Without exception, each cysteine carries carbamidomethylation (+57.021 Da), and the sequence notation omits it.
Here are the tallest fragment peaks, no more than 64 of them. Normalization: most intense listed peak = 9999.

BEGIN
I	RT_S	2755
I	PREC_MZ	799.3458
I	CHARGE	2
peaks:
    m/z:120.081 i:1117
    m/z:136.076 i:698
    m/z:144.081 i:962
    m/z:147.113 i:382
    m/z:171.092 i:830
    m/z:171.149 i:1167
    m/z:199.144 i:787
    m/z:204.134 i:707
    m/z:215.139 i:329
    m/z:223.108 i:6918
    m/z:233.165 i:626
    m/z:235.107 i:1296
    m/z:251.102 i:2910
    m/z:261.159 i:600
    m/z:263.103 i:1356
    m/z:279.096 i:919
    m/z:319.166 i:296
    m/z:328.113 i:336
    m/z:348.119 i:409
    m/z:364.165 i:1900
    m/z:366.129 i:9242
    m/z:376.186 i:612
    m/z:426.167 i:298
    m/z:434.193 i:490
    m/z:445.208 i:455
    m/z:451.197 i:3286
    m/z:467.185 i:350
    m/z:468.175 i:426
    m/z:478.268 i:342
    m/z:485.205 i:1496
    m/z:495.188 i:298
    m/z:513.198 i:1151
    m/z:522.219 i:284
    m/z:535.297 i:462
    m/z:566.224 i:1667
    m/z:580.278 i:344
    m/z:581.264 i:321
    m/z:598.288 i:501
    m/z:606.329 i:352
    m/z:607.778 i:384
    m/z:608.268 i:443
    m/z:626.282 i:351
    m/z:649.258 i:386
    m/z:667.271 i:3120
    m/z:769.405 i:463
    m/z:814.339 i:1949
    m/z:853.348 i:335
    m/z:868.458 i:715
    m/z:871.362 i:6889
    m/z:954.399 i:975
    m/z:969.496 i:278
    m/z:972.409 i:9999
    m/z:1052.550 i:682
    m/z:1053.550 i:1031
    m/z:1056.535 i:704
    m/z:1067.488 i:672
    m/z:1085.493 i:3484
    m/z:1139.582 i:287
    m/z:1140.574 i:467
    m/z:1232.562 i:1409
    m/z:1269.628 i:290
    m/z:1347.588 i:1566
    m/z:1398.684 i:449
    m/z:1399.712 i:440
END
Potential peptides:
- SYDFLTGFTDSCGK (0.99)
Modifications: only the fixed ones
Elemental formula: C70H100N16O25S
Calculated mass: 1596.6766 Da
Intensity explained: 83%
Order taken from the database: S1-Y2
Fragment matches:
120.081 imm(F)
136.076 imm(Y)
147.113 y1+
204.134 y2+
215.139 int LT
223.108 a2+
233.165 int FL-CO
235.107 int DF-CO
251.102 b2+
261.159 int FL
263.103 int DF
279.096 int YD
348.119 b3-H2O+
364.165 y3+
366.129 b3+
376.186 int DFL
426.167 int YDF
451.197 y4+
485.205 a4+
495.188 b4-H2O+
513.198 b4+
566.224 y5+
598.288 a5+
607.778 y11-H2O++
608.268 b5-H2O+
626.282 b5+
649.258 y6-H2O+
667.271 y6+
814.339 y7+
853.348 y8-H2O+
871.362 y8+
954.399 y9-H2O+
972.409 y9+
1067.488 y10-H2O+
1085.493 y10+
1232.562 y11+
1347.588 y12+

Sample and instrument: The sample: run type: standard. The technique used to fragment the peptides was HCD. The sample consists of synthetic peptides.